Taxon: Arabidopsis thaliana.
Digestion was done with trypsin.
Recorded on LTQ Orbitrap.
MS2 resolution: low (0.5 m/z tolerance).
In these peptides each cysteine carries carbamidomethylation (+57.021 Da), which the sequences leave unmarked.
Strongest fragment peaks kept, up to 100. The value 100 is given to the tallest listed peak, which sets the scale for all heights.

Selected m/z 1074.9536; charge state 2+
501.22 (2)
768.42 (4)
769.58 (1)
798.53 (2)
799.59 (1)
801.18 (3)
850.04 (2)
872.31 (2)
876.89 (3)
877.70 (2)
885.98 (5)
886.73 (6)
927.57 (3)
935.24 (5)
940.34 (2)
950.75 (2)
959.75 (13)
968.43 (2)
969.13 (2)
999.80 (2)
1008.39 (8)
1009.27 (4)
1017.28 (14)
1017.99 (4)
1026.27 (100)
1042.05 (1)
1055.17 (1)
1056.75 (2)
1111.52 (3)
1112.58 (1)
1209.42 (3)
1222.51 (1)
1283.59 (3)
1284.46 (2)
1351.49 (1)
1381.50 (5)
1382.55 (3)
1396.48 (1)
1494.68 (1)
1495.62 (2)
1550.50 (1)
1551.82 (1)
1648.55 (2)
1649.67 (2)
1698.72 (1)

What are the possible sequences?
{"KKDEPAEES[+79.9663]DGDLGFGLFD": "high"}

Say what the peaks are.
b(4) 501.22 | y(7) 768.42 | y(7) isotope 769.58 | b(7) 798.53 | b(7) isotope 799.59 | b(15)²⁺ 850.04 | b(17)-H3PO4²⁺ 885.98 | b(8) 927.57 | y(9) 940.34 | b(18)-H3PO4²⁺ 959.75 | b(18)²⁺ 1008.39 | parent-H3PO4²⁺ 1026.27 | b(10)-H3PO4 1111.52 | b(10)-H3PO4 isotope 1112.58 | b(10) 1209.42 | b(12)-H3PO4 1283.59 | b(12)-H3PO4 isotope 1284.46 | b(12) 1381.50 | b(15) 1698.72

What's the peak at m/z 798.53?
m/z 798.53 is b(7): the first 7 residues (KKDEPAE), charge 1+.

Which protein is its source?
Large ribosomal subunit protein P1w (RPP1A, Q8LCW9), residues 94 to 112 (other genes whose proteins hold it: 5).